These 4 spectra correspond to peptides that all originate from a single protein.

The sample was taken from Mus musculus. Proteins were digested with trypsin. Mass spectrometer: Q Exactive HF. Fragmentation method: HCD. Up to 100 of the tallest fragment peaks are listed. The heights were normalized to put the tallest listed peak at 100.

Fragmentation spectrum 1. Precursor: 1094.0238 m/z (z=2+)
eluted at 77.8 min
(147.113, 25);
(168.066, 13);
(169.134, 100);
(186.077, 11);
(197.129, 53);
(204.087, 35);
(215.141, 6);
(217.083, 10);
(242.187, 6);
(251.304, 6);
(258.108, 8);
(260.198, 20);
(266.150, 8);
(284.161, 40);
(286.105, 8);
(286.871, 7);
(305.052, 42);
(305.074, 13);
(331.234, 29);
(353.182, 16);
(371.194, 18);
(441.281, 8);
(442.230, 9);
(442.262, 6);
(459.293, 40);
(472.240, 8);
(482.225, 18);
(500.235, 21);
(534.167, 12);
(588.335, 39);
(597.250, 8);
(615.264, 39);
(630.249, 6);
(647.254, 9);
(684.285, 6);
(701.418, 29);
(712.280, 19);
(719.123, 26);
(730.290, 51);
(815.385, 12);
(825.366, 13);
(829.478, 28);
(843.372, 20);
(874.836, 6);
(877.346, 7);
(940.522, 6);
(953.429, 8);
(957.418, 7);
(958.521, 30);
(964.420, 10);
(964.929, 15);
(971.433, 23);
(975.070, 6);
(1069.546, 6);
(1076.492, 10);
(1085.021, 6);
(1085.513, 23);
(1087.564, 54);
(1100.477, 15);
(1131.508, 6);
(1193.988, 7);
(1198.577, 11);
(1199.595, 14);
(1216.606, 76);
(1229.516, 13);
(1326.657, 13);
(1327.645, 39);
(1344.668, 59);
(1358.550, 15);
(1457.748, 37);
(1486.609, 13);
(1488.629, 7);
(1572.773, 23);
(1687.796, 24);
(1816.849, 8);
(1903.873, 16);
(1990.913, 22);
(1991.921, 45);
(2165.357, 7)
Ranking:
1. PVSSEDDLQEEEQLEQAIK | 0.99
Peak annotations:
a2 169.134
y10 1216.606
y11 1344.668
y9 1087.564
b2 197.129
b7 730.290
y17 iso1 1991.921
b3 284.161
y4 459.293
b6 615.264
y5 588.335
y11-NH3 1327.645
y12 1457.748
y8 958.521
y3 331.234
y6 701.418
y7 829.478
y1 147.113
y14 1687.796
precursor-NH3++ 1085.513
b9 971.433
y13 1572.773
y17 1990.913
b5 500.235
y2 260.198
b8 843.372
b7-H2O 712.280
b5-H2O 482.225
b4 371.194
y16 1903.873
b4-H2O 353.182
b10 1100.477
b12 1358.550
b8-H2O 825.366
b11 1229.516
b13 1486.609
y11-H2O 1326.657
internal SE 217.083
internal LEQA 442.230
b3-H2O 266.150
y15 1816.849
internal QE 258.108
a5 472.240
b6-H2O 597.250
y4-H2O 441.281
b9-H2O 953.429
y4-NH3 442.262
y9-H2O 1069.546
precursor-H2O++ 1085.021
y2-H2O 242.187

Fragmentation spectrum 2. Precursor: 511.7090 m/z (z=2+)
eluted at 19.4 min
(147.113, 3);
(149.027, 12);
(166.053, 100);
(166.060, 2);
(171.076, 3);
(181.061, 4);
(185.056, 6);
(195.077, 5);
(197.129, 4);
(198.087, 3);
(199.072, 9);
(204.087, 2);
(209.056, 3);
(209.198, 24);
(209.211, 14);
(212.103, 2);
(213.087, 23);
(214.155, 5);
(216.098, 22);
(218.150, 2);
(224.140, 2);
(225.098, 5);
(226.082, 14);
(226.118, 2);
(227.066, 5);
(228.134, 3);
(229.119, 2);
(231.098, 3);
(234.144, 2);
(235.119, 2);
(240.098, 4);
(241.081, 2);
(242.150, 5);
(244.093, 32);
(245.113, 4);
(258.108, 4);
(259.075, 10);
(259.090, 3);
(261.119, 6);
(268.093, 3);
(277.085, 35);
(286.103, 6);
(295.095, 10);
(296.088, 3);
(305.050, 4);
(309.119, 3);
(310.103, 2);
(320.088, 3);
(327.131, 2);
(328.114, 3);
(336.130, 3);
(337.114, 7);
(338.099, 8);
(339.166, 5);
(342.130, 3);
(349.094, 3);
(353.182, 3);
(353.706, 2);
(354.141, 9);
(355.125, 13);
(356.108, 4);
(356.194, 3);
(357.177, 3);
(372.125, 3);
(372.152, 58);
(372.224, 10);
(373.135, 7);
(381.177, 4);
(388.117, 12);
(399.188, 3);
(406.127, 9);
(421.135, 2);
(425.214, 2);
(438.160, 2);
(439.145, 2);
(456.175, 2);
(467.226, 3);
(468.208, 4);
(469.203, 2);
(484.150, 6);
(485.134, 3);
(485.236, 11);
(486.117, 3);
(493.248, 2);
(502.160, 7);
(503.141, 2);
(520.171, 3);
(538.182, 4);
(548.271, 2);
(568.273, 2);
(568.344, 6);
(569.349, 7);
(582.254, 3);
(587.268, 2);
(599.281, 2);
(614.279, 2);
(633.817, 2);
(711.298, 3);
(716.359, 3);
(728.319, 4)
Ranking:
1. NEQINEEM(ox) | 0.99
Peak annotations:
y1 166.053
b3 372.152
y2-H2O 277.085
b2 244.093
a2 216.098
b2-H2O 226.082
b3-NH3 355.125
b4 485.236
y2 295.095
y3-H2O 406.127
b3-H2O 354.141
internal NEE 373.135
b2-NH3 227.066
internal INE-H2O 339.166
internal QI-CO 214.155
internal QI 242.150
y4 538.182
b4-NH3 468.208
internal EQ-H2O 240.098
internal EQ 258.108
b6 728.319
internal EE 259.090
y2-CH4SO 231.098
y4-H2O 520.171
internal IN 228.134
internal INE 357.177
internal QIN 356.194
b4-H2O 467.226
b6-NH3 711.298
b5-NH3 582.254
internal EE-H2O 241.081
y5-CH4SO 587.268
b5 599.281

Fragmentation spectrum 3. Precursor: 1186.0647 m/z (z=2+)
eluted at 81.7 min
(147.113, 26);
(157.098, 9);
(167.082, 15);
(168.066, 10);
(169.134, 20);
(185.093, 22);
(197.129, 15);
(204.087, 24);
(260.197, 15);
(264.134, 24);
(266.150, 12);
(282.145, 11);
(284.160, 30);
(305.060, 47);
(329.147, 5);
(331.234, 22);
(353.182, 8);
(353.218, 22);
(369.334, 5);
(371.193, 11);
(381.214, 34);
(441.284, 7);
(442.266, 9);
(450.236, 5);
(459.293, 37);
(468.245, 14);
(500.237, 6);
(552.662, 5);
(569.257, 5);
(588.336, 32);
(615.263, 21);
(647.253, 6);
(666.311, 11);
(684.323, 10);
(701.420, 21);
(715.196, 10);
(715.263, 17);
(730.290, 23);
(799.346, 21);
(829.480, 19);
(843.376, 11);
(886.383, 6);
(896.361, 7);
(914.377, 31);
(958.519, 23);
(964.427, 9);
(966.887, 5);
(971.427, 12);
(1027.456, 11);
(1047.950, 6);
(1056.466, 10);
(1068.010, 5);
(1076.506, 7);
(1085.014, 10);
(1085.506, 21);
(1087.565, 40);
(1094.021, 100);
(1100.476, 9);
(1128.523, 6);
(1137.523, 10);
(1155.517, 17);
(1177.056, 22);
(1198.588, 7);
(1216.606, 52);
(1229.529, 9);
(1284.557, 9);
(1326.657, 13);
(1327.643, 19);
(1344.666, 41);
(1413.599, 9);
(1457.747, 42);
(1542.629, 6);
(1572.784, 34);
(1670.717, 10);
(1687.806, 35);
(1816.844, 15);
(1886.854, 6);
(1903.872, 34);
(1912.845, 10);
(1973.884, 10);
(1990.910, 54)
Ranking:
1. PSPVSSEDDLQEEEQLEQAIK | 0.99
Peak annotations:
y19++ 1094.021
y17 1990.910
y10 1216.606
y12 1457.747
y11 1344.666
y9 1087.565
y4 459.293
y14 1687.806
b4 381.214
y16 1903.872
y13 1572.784
y5 588.336
b9 914.377
internal SPV 284.160
y1 147.113
b3-H2O 264.134
y8 958.519
precursor-H2O++ 1177.056
y3 331.234
b2 185.093
a4 353.218
y19-NH3++ 1085.506
y6 701.420
internal PVSSED 615.263
b8 799.346
internal PV-CO 169.134
y7 829.480
y11-NH3 1327.643
b11 1155.517
b2-H2O 167.082
y2 260.197
internal PV 197.129
y15 1816.844
b5 468.245
y11-H2O 1326.657
internal SPV-H2O 266.150
internal LQE 371.193
b10 1027.456
b3 282.145
b7-H2O 666.311
y19-H2O++ 1085.014
b17 1912.845
y17-NH3 1973.884
b7 684.323
b15 1670.717
b12 1284.557
a2 157.098
b13 1413.599
y4-NH3 442.266
internal LQE-H2O 353.182
y10-H2O 1198.588
b9-H2O 896.361
y4-H2O 441.284
y16-NH3 1886.854
internal LQEE 500.237
y20-H2O++ 1128.523
a9 886.383
b5-H2O 450.236
internal EQA 329.147

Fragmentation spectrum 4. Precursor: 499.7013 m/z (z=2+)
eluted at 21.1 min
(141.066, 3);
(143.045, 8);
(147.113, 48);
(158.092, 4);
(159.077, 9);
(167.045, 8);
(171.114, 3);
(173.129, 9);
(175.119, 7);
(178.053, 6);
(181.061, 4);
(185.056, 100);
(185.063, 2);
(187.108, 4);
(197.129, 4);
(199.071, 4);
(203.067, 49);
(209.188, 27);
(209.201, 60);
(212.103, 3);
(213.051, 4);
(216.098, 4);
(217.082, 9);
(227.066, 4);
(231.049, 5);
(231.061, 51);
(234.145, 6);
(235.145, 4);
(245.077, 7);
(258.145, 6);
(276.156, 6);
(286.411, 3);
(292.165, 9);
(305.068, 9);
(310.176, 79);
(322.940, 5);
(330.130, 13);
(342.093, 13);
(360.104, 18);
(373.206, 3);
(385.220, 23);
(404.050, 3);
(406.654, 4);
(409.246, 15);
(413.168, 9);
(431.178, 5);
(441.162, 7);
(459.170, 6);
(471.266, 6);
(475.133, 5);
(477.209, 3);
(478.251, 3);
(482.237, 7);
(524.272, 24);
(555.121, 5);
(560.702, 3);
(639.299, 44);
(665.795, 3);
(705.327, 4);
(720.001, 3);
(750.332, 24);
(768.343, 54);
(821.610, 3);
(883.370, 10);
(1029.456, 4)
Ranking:
1. DDEDDVYK | 0.99
Peak annotations:
y2 310.176
y6 768.343
b2 231.061
a2 203.067
y1 147.113
y5 639.299
y4 524.272
y6-H2O 750.332
b3 360.104
y3 409.246
internal DDV 330.130
b3-H2O 342.093
y7 883.370
internal DE-CO 217.082
y2-H2O 292.165
internal DE 245.077
internal EDDV 459.170
b4 475.133
internal DE-H2O 227.066
b2-H2O 213.051

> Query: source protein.
Secretogranin-2 (Scg2, Q03517).

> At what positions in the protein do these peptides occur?
DDEDDVYK (230-237), NEQINEEM (277-284), PSPVSSEDDLQEEEQLEQAIK (528-548), PVSSEDDLQEEEQLEQAIK (530-548).

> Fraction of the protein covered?
The peptides include 37 of the 617 residues of the protein (6%).